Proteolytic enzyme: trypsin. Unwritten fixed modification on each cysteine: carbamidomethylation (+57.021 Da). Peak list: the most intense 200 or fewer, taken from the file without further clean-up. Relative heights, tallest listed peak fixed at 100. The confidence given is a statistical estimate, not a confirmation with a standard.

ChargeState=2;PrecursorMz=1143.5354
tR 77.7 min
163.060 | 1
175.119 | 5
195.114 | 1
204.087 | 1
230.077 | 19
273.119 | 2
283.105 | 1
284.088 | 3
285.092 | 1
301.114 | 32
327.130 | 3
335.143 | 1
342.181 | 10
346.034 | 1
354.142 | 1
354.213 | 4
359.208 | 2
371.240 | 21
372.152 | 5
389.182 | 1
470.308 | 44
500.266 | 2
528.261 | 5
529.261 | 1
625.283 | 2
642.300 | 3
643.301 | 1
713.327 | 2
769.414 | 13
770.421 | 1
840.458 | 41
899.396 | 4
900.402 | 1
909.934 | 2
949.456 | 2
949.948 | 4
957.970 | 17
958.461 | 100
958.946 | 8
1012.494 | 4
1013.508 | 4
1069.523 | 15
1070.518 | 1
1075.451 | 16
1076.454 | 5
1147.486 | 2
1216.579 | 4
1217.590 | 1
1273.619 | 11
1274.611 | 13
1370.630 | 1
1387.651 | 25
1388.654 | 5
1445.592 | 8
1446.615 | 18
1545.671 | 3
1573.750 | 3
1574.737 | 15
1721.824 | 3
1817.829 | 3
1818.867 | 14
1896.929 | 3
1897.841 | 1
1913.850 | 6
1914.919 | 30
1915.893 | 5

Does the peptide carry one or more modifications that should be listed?
No.

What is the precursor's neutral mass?
In daltons, 2285.056, from (m/z − 1.00728) × 2.

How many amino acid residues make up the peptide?
It contains 22 residues.

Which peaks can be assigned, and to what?
175.119 (y1) | 195.114 (int. PP) | 230.077 (b2) | 273.119 (a3) | 283.105 (b3-H2O) | 284.088 (b3-NH3) | 285.092 (b3-NH3 iso1) | 301.114 (b3) | 342.181 (int. PPF) | 354.142 (b4-H2O) | 354.213 (y3-NH3) | 371.240 (y3) | 372.152 (b4) | 470.308 (y4) | 528.261 (int. PPFW) | 529.261 (int. PPFW iso1) | 642.300 (int. PPFWN) | 643.301 (int. PPFWN iso1) | 713.327 (b7) | 769.414 (y7) | 770.421 (y7 iso1) | 840.458 (y8) | 899.396 (b8) | 900.402 (b8 iso1) | 949.456 (y18-NH3²⁺) | 957.970 (y18²⁺) | 1012.494 (y10) | 1069.523 (y11) | 1070.518 (y11 iso1) | 1216.579 (y12) | 1217.590 (y12 iso1) | 1273.619 (y13) | 1370.630 (y14-NH3) | 1387.651 (y14) | 1388.654 (y14 iso1) | 1446.615 (b14) | 1573.750 (y15) | 1817.829 (y17) | 1896.929 (y18-H2O) | 1897.841 (b19-H2O) | 1914.919 (y18)

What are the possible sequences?
NDAAPPFWNGFGGDAPSDVPVR, 99%

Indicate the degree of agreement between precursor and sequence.
A theoretical m/z of 1143.5323 puts the error at +2.7 ppm.

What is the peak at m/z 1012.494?
Ion y10 is the peak at m/z 1012.494: the last 10 residues (GDAPSDVPVR), charge 1+.

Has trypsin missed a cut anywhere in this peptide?
Count: 0.